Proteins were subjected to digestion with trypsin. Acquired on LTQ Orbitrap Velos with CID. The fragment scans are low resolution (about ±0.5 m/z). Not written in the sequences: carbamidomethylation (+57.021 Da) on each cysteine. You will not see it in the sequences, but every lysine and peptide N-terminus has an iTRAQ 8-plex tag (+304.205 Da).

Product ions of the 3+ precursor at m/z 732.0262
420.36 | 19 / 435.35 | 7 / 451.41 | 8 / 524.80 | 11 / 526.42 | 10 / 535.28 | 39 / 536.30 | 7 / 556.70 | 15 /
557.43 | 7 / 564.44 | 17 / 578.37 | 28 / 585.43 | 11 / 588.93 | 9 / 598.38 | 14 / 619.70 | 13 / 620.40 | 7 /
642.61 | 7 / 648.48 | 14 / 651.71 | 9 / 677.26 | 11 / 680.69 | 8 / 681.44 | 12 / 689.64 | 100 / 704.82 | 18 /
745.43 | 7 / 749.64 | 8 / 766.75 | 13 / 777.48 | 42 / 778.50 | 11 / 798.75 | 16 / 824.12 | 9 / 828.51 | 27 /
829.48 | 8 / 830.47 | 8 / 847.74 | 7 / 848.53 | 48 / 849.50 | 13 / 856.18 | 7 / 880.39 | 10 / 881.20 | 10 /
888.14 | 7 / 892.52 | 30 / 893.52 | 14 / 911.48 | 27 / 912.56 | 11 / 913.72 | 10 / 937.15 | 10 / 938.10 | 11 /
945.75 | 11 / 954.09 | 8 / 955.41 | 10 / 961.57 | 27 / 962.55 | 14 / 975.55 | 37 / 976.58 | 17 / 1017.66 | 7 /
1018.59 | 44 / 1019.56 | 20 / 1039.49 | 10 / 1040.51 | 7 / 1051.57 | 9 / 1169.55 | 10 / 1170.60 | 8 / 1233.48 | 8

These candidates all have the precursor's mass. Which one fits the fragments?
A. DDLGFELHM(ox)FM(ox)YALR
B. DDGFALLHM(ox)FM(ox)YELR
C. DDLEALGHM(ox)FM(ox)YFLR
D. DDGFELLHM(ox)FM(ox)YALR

DDLEALGHM(ox)FM(ox)YFLR, choice C. Matching the b and y ions to the spectrum gives 8 for A, 5 for B, 21 for C and 6 for D.

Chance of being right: 0.99
Peak identities: 420.36 [b1]; 435.35 [y3]; 535.28 [b2]; 536.30 [b2+i]; 578.37 [b8^2]; 588.93 [y8^2]; 598.38 [y4]; 620.40 [a3]; 648.48 [b3]; 745.43 [y5]; 777.48 [b4]; 778.50 [b4+i]; 848.53 [b5]; 849.50 [b5+i]; 880.39 [b12^2]; 888.14 [y14^2]; 892.52 [y6]; 893.52 [y6+i]; 954.09 [b13^2]; 961.57 [b6]; 962.55 [b6+i]; 1018.59 [b7]; 1019.56 [b7+i]; 1039.49 [y7]; 1040.51 [y7+i]; 1233.48 [y9]